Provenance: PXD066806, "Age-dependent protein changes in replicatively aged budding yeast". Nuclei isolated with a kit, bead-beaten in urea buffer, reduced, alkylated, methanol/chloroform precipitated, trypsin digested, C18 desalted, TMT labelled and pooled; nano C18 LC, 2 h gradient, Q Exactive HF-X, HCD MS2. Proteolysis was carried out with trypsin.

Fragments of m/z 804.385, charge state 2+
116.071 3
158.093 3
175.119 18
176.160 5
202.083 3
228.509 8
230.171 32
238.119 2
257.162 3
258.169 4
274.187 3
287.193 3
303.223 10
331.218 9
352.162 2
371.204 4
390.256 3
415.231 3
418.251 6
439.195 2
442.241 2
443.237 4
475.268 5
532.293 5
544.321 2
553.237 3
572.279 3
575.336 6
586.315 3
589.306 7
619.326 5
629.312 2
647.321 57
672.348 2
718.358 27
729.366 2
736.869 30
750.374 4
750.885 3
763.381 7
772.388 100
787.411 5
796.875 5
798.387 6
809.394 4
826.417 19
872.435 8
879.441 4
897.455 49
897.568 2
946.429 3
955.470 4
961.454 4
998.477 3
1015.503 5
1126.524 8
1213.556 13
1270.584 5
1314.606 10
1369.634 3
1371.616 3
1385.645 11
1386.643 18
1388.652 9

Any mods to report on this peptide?
Yes, it has a TMT 6/10/11-plex tag on the N-terminus and oxidation on M9.

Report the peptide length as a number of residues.
14 residues in total.

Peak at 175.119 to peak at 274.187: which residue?
Between the peaks lies a gap of 99.068, matching valine (V), for which the residue mass is 99.068.

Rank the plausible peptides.
(tmt)-TSGGDAPGM(ox)NSNVR - high, 95%

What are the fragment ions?
158.093	y1-17
175.119	y1
202.083	SGG internal
230.171	cleaved tag
257.162	y2-17
274.187	y2
303.223	a1
331.218	b1
371.204	y3-17
390.256	a2
418.251	b2
475.268	b3
532.293	b4
572.279	y5-17
589.306	y5
619.326	a5
629.312	b5-18
647.321	b5
672.348	y6-64
718.358	b6
729.366	y7-64
772.388	prec-64^2
826.417	y8-64
872.435	b8
897.455	y9-64
955.470	b9-64
961.454	y9
1126.524	y12-64
1213.556	y13-64
1270.584	b12-64

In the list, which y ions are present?
y1, y2, y5 and y9.

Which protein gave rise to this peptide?
ATP-dependent 6-phosphofructokinase subunit beta (PFK2, P16862), residues 203 to 216.